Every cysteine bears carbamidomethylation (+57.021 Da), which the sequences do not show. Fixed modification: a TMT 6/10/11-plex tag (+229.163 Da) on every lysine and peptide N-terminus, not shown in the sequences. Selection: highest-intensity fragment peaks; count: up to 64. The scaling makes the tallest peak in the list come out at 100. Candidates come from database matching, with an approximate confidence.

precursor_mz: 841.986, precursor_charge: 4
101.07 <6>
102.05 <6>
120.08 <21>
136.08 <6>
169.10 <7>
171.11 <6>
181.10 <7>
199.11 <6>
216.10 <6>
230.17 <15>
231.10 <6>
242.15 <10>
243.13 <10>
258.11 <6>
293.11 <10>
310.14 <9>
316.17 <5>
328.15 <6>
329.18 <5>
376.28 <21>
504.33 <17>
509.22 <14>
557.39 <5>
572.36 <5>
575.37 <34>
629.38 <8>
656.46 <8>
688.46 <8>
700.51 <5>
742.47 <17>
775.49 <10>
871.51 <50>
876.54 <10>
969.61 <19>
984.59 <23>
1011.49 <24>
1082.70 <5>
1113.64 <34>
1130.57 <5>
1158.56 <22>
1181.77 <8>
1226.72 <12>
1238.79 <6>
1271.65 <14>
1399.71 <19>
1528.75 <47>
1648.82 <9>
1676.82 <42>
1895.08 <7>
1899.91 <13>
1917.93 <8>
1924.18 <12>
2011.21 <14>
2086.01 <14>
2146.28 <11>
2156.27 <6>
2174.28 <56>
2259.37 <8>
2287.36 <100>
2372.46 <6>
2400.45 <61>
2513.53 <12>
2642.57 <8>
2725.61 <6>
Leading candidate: LKPGDLVGVNKDSYLILETLPTEY
Confidence: 0.99
Other candidates: none close
Mods: only the fixed ones
Molecular formula: C147[13C]12H257N30[15N]3O45
Theoretical neutral mass: 3363.9150 Da
Organism: Homo sapiens
Neutral mass: 3363.915 Da
Residues the ladder does not order: L1-K2, P3-D5, V9-D12, T19-L20, P21-Y24
Peak assignments:
101.07 <6> = unknown
102.05 <6> = immonium E
120.08 <21> = unknown
136.08 <6> = immonium Y
169.10 <7> = unknown
171.11 <6> = unknown
181.10 <7> = unknown
199.11 <6> = unknown
216.10 <6> = unknown
230.17 <15> = whole tag
231.10 <6> = unknown
242.15 <10> = unknown
243.13 <10> = unknown
258.11 <6> = unknown
293.11 <10> = y2-H2O
310.14 <9> = PTE-H2O internal
316.17 <5> = unknown
328.15 <6> = PTE internal
329.18 <5> = unknown
376.28 <21> = unknown
504.33 <17> = unknown
509.22 <14> = y4
557.39 <5> = unknown
572.36 <5> = unknown
575.37 <34> = unknown
629.38 <8> = unknown
656.46 <8> = unknown
688.46 <8> = unknown
700.51 <5> = b2
742.47 <17> = unknown
775.49 <10> = unknown
871.51 <50> = unknown
876.54 <10> = unknown
969.61 <19> = b5
984.59 <23> = unknown
1011.49 <24> = unknown
1082.70 <5> = b6
1113.64 <34> = unknown
1130.57 <5> = unknown
1158.56 <22> = unknown
1181.77 <8> = b7
1226.72 <12> = unknown
1238.79 <6> = b8
1271.65 <14> = unknown
1399.71 <19> = unknown
1528.75 <47> = unknown
1648.82 <9> = unknown
1676.82 <42> = unknown
1895.08 <7> = unknown
1899.91 <13> = unknown
1917.93 <8> = unknown
1924.18 <12> = b12
2011.21 <14> = b13
2086.01 <14> = unknown
2146.28 <11> = a14
2156.27 <6> = b14-H2O
2174.28 <56> = b14
2259.37 <8> = a15
2287.36 <100> = b15
2372.46 <6> = a16
2400.45 <61> = b16
2513.53 <12> = b17
2642.57 <8> = b18
2725.61 <6> = b19-H2O

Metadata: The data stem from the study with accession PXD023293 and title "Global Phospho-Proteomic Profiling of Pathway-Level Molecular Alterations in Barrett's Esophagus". Sampled organism(s): Homo sapiens. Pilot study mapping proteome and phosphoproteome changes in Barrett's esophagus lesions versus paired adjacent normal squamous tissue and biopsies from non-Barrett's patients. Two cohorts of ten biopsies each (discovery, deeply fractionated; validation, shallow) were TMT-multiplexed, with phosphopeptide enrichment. Digestion enzyme: trypsin. The instrument was Q Exactive HF-X. Fragment peaks have been charge-reduced to 1+ wherever their charge could be determined.